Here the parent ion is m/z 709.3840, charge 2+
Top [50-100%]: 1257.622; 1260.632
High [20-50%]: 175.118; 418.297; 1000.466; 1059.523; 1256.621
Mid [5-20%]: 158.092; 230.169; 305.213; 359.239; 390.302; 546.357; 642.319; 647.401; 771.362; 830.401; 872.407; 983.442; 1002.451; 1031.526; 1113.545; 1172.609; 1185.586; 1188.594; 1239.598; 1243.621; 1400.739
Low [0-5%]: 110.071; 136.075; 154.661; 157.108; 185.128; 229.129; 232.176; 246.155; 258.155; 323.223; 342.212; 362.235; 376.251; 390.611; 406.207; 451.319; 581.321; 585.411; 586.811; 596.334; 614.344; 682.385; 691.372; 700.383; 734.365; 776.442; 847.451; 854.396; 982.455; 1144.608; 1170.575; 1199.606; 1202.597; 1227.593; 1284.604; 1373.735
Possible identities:
#1 (+304.21)-LQTEN(-17.03)GELAR (70%)
Peak labels: 157.108 (y1-H2O) | 158.092 (y1-NH3) | 175.118 (y1) | 229.129 (y2-NH3) | 246.155 (y2) | 305.213 (tag ion) | 342.212 (y3-NH3) | 359.239 (y3) | 390.302 (a1) | 418.297 (b1) | 546.357 (b2) | 642.319 (y6) | 647.401 (b3) | 700.383 (precursor-H2O++) | 771.362 (y7) | 776.442 (b4) | 854.396 (y8-H2O) | 872.407 (y8) | 982.455 (y9-H2O) | 983.442 (y9-NH3) | 1000.466 (y9) | 1031.526 (a7) | 1059.523 (b7) | 1144.608 (a8) | 1172.609 (b8)

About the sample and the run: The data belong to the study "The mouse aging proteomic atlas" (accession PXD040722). Organism(s): Mus musculus. Conditions of this sample: strain: C57BL/6J; genotype: wild type; mixed in run: ages 6, 15, 24 and 30 months. Enzymatic digestion was performed using trypsin. The mass spectrometer was Orbitrap Fusion Lumos.